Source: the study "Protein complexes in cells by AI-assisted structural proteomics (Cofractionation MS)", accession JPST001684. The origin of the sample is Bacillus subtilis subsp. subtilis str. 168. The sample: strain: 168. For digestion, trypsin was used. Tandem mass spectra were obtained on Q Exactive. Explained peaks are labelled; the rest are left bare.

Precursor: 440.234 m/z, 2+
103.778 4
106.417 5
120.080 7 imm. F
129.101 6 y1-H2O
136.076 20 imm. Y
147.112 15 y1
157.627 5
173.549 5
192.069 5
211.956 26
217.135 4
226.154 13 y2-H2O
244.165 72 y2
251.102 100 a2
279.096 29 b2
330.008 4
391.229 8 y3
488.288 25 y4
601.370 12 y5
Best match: DYLPFPK - almost certain
Elemental formula: C44H62N8O11
Theoretical neutral mass: 878.4538 Da
Explained intensity: 84%
Cleavages seen: 5 of 6
Protein match: Long-chain-fatty-acid--CoA ligase (lcfA, P94547)